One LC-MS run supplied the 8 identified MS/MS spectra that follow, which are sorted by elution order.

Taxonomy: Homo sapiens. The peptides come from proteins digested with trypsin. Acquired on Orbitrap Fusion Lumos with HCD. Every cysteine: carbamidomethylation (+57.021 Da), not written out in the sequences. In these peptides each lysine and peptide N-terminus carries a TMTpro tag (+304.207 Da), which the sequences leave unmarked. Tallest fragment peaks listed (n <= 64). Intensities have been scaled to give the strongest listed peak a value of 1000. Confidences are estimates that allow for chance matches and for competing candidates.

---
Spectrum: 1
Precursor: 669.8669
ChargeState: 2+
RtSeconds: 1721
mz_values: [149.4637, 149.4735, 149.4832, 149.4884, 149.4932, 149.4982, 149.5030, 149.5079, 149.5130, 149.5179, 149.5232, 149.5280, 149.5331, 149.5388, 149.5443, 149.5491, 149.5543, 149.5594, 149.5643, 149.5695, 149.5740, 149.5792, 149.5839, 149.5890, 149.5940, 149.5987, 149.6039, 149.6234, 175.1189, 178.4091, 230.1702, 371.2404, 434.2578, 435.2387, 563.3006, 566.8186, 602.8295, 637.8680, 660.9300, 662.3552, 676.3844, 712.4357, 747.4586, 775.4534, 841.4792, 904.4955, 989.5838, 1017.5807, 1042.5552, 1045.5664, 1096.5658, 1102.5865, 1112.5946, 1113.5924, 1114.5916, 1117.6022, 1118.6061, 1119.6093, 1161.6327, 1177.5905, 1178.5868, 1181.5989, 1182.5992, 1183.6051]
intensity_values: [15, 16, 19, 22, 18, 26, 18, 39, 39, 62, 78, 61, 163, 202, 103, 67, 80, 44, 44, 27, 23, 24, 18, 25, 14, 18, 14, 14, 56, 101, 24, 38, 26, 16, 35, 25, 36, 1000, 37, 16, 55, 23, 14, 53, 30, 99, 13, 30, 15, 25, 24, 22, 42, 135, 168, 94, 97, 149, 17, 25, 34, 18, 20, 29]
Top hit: EEIVELM[Oxidation]R (90%)
Precursor error: +0.5 ppm | Matched intensity: 38% | Organism: Homo sapiens
Matched peaks:
- 175.12: y1
- 435.24: y3
- 434.26: b1
- 563.30: b2
- 676.38: b3
- 775.45: b4
- 904.50: b5
- 1017.58: b6
- 371.24: y3-CH4SO
- 712.44: y6-CH4SO
- 841.48: y7-CH4SO
- 747.46: a4
- 989.58: a6
- 637.87: p-CH4SO^2

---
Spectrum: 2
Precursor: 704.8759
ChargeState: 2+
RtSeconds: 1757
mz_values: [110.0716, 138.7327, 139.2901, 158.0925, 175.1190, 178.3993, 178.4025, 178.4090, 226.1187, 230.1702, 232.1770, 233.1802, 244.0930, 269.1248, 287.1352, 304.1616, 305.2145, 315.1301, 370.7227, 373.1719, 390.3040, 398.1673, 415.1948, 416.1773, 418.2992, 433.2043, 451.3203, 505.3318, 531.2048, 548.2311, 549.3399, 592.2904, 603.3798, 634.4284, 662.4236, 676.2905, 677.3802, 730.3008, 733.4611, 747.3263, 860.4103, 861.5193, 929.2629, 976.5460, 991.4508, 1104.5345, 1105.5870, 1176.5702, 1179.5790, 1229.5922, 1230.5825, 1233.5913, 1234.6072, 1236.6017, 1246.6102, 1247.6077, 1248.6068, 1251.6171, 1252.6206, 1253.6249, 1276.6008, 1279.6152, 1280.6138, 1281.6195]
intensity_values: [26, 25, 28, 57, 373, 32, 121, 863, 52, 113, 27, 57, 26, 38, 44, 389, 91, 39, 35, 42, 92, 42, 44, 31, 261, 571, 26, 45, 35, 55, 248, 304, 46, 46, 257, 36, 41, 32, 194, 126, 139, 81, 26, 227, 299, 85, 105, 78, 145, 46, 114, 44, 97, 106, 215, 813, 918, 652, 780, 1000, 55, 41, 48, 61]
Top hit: LMLAQDEER (99%)
Precursor error: +1.4 ppm | Matched intensity: 35% | Organism: Homo sapiens
Matched peaks:
- 175.12: y1
- 304.16: y2
- 433.20: y3
- 548.23: y4
- 676.29: y5
- 747.33: y6
- 860.41: y7
- 991.45: y8
- 418.30: b1
- 549.34: b2
- 662.42: b3
- 733.46: b4
- 861.52: b5
- 976.55: b6
- 1105.59: b7
- 158.09: y1-NH3
- 287.14: y2-NH3
- 415.19: y3-H2O
- 416.18: y3-NH3
- 531.20: y4-NH3
- 730.30: y6-NH3
- 390.30: a1
- 634.43: a3
- 315.13: int. AQD
- 305.21: cleaved tag

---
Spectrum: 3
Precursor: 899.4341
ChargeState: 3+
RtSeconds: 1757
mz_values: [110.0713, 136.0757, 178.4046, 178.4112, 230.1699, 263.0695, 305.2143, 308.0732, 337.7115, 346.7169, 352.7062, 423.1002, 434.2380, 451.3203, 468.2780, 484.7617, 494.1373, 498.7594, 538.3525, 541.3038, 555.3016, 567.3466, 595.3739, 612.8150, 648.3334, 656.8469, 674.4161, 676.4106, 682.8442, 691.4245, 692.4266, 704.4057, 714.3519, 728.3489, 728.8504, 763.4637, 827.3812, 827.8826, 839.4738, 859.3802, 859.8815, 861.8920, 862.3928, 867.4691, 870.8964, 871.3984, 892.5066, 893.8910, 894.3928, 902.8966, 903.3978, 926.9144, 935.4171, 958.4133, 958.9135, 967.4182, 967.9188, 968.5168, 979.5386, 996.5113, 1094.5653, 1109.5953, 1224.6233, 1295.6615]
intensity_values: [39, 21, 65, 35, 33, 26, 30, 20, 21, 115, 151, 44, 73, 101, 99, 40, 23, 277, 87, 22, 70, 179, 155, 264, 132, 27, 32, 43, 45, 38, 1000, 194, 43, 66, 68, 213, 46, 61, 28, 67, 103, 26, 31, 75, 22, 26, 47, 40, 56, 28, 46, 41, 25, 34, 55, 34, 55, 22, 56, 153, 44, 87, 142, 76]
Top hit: YVHYEIDACM[Oxidation]DSEAPGSK (99%)
Precursor error: +1.8 ppm | Matched intensity: 88% | Organism: Homo sapiens
Matched peaks:
- 451.32: y1
- 538.35: y2
- 595.37: y3
- 692.43: y4
- 346.72: y4^2
- 763.46: y5
- 892.51: y6
- 979.54: y7
- 1094.57: y8
- 468.28: b1
- 567.35: b2
- 704.41: b3
- 352.71: b3^2
- 867.47: b4
- 434.24: b4^2
- 996.51: b5
- 498.76: b5^2
- 1109.60: b6
- 555.30: b6^2
- 1224.62: b7
- 612.82: b7^2
- 1295.66: b8
- 648.33: b8^2
- 728.35: b9^2
- 859.38: b11^2
- 902.90: b12^2
- 967.42: b13^2
- 674.42: y4-H2O
- 337.71: y4-H2O^2
- 893.89: b12-H2O^2
- 958.41: b13-H2O^2
- 676.41: a3
- 839.47: a4
- 968.52: a5
- 263.07: int. M[Oxidation]D
- 308.07: int. CM[Oxidation]
- 423.10: int. CM[Oxidation]D
- 494.14: int. DACM[Oxidation]
- 110.07: imm. H
- 136.08: imm. Y
- 305.21: cleaved tag
- 728.85: b9^2 iso1
- 859.88: b11^2 iso1
- 894.39: b12-H2O^2 iso1
- 903.40: b12^2 iso1
- 958.91: b13-H2O^2 iso1
- 967.92: b13^2 iso1

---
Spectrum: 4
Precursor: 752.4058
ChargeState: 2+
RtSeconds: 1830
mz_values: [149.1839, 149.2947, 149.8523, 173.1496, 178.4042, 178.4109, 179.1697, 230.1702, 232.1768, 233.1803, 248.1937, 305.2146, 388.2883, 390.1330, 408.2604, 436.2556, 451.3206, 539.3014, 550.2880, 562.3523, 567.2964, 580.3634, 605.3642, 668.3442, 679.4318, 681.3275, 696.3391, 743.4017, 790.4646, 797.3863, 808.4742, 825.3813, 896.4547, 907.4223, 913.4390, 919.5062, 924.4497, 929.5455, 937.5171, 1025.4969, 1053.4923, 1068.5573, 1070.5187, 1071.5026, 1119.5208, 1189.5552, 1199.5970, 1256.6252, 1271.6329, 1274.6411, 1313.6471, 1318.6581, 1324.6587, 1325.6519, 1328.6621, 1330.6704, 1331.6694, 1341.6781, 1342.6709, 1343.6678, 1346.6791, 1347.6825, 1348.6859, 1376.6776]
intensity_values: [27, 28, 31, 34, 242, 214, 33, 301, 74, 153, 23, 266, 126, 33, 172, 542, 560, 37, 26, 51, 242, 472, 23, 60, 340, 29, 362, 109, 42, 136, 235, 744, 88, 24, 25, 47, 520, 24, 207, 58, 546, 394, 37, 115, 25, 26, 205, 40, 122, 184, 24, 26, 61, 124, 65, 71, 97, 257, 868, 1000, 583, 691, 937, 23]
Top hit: MMEEVEK (99%)
Precursor error: +0.0 ppm | Matched intensity: 47% | Organism: Homo sapiens
Matched peaks:
- 451.32: y1
- 580.36: y2
- 679.43: y3
- 808.47: y4
- 937.52: y5
- 1068.56: y6
- 436.26: b1
- 567.30: b2
- 696.34: b3
- 825.38: b4
- 924.45: b5
- 1053.49: b6
- 562.35: y2-H2O
- 790.46: y4-H2O
- 919.51: y5-H2O
- 408.26: a1
- 539.30: a2
- 668.34: a3
- 797.39: a4
- 896.45: a5
- 1025.50: a6
- 743.40: p-H2O^2
- 390.13: int. MEE
- 305.21: cleaved tag

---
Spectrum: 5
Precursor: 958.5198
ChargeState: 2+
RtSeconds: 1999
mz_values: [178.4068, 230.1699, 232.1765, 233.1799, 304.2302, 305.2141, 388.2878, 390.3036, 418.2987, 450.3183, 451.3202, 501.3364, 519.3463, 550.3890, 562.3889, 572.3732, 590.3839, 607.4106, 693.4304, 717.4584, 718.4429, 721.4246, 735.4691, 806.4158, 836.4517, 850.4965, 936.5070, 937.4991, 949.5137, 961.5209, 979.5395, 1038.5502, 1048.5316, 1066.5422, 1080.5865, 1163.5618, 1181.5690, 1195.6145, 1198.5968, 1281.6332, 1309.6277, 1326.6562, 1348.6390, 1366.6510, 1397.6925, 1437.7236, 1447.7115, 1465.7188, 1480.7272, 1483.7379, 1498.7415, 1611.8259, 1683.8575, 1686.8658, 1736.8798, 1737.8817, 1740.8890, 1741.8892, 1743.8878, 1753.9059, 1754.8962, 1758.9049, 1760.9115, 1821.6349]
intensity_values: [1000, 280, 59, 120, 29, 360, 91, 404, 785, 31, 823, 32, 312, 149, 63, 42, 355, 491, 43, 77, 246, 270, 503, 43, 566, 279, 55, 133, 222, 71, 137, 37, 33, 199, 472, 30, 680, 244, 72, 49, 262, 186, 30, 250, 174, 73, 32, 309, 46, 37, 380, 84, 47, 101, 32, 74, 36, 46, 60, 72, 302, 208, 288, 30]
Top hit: ITAMDTEDQGVK (99%)
Precursor error: +1.7 ppm | Matched intensity: 75% | Organism: Homo sapiens
Matched peaks:
- 451.32: y1
- 550.39: y2
- 607.41: y3
- 735.47: y4
- 850.50: y5
- 979.54: y6
- 1080.59: y7
- 1195.61: y8
- 1326.66: y9
- 1397.69: y10
- 1498.74: y11
- 418.30: b1
- 519.35: b2
- 590.38: b3
- 721.42: b4
- 836.45: b5
- 937.50: b6
- 1066.54: b7
- 1181.57: b8
- 1309.63: b9
- 1366.65: b10
- 1465.72: b11
- 717.46: y4-H2O
- 718.44: y4-NH3
- 961.52: y6-H2O
- 1480.73: y11-H2O
- 501.34: b2-H2O
- 572.37: b3-H2O
- 1048.53: b7-H2O
- 1163.56: b8-H2O
- 1348.64: b10-H2O
- 1447.71: b11-H2O
- 390.30: a1
- 562.39: a3
- 693.43: a4
- 1038.55: a7
- 1281.63: a9
- 1437.72: a11
- 949.51: p-H2O^2
- 305.21: cleaved tag

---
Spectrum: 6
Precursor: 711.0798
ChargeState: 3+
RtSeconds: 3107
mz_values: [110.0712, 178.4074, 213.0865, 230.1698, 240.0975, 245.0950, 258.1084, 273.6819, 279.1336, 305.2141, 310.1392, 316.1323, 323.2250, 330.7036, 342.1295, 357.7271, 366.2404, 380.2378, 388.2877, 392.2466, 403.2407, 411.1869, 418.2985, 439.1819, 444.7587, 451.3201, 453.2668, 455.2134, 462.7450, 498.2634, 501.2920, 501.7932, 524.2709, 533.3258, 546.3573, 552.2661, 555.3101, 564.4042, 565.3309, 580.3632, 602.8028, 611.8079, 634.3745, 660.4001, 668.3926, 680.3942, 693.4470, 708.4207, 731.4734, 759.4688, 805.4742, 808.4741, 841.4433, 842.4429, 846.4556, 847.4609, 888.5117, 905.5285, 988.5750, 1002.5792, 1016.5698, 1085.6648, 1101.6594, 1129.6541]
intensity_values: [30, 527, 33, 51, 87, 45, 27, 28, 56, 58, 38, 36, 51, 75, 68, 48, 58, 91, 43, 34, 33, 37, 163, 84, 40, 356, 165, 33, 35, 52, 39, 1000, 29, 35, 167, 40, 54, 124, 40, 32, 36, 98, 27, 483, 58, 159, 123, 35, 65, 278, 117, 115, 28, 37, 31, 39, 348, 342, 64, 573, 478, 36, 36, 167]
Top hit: LQNVEQLPPDEIK (99%)
Precursor error: -0.3 ppm | Matched intensity: 71% | Organism: Homo sapiens
Matched peaks:
- 451.32: y1
- 564.40: y2
- 693.45: y3
- 808.47: y4
- 905.53: y5
- 453.27: y5^2
- 1002.58: y6
- 501.79: y6^2
- 418.30: b1
- 546.36: b2
- 660.40: b3
- 759.47: b4
- 888.51: b5
- 1016.57: b6
- 1129.65: b7
- 444.76: y5-NH3^2
- 731.47: a4
- 988.58: a6
- 1101.66: a7
- 213.09: int. PD
- 240.10: int. EQ-H2O
- 258.11: int. EQ
- 310.14: int. PPD
- 342.13: int. PDE
- 439.18: int. PPDE
- 455.21: int. PDEI
- 552.27: int. PPDEI
- 305.21: cleaved tag

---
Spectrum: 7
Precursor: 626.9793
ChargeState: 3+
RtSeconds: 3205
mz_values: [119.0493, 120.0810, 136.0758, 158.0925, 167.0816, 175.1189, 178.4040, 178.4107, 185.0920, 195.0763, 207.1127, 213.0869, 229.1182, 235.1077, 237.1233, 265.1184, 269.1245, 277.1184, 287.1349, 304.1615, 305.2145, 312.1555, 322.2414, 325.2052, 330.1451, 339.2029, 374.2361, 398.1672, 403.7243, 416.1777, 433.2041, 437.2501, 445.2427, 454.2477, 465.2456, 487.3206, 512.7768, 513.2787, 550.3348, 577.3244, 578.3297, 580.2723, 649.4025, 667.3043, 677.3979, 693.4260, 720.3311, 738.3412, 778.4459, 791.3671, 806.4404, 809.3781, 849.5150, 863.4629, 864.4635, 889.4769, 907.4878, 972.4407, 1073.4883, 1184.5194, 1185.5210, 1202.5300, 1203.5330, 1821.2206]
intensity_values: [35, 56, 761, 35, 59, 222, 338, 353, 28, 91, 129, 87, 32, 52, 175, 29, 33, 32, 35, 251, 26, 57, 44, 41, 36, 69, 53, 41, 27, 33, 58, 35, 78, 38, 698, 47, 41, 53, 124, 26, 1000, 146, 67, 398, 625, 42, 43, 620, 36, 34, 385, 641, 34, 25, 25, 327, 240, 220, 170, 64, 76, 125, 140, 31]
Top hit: CLVETYAASFEER (99%)
Precursor error: +0.4 ppm | Matched intensity: 82% | Organism: Homo sapiens
Matched peaks:
- 175.12: y1
- 304.16: y2
- 433.20: y3
- 580.27: y4
- 667.30: y5
- 738.34: y6
- 809.38: y7
- 972.44: y8
- 1073.49: y9
- 1202.53: y10
- 465.25: b1
- 578.33: b2
- 677.40: b3
- 806.44: b4
- 907.49: b5
- 158.09: y1-NH3
- 287.13: y2-NH3
- 416.18: y3-NH3
- 720.33: y6-H2O
- 791.37: y7-H2O
- 1184.52: y10-H2O
- 889.48: b5-H2O
- 437.25: a1
- 550.33: a2
- 649.40: a3
- 778.45: a4
- 207.11: int. YA-CO
- 229.12: int. VE
- 235.11: int. YA
- 237.12: int. TY-CO
- 265.12: int. TY
- 277.12: int. FE
- 120.08: imm. F
- 136.08: imm. Y
- 305.21: cleaved tag
- 1185.52: y10-H2O iso1
- 1203.53: y10 iso1

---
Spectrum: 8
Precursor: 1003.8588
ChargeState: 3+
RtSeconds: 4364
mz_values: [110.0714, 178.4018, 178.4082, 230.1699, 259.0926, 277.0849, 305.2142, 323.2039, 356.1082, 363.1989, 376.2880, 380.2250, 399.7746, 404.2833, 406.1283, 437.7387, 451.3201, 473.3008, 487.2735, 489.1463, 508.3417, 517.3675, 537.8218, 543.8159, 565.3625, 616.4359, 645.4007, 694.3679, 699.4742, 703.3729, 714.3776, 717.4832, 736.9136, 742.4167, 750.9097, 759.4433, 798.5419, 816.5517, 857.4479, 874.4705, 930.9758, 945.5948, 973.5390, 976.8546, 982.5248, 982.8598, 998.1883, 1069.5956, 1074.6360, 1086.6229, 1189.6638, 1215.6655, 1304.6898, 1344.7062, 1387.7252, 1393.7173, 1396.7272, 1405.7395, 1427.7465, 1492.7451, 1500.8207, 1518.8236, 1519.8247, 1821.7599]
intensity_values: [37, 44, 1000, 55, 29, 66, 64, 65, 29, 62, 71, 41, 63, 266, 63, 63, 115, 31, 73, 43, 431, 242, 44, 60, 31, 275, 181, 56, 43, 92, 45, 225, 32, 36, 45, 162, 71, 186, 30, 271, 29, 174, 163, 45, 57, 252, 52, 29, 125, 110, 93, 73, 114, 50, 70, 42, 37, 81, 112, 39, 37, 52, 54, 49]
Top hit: VLVTVEEDDTIM[Oxidation]EELVDNHGK (99%)
Precursor error: +1.2 ppm | Matched intensity: 69% | Organism: Homo sapiens
Matched peaks:
- 451.32: y1
- 508.34: y2
- 645.40: y3
- 323.20: y3^2
- 759.44: y4
- 380.23: y4^2
- 874.47: y5
- 437.74: y5^2
- 973.54: y6
- 487.27: y6^2
- 1086.62: y7
- 543.82: y7^2
- 1215.67: y8
- 1344.71: y9
- 404.28: b1
- 517.37: b2
- 616.44: b3
- 717.48: b4
- 816.55: b5
- 945.59: b6
- 1074.64: b7
- 1189.66: b8
- 1304.69: b9
- 1405.74: b10
- 1518.82: b11
- 742.42: y4-NH3
- 857.45: y5-NH3
- 1069.60: y7-NH3
- 1427.75: y10-CH4SO
- 699.47: b4-H2O
- 798.54: b5-H2O
- 1387.73: b10-H2O
- 1500.82: b11-H2O
- 376.29: a1
- 982.52: p-CH4SO^3
- 998.19: p-NH3^3
- 259.09: int. EE
- 277.08: int. M[Oxidation]E
- 406.13: int. M[Oxidation]EE
- 489.15: int. EEDD
- 110.07: imm. H
- 305.21: cleaved tag
- 1519.82: b11 iso1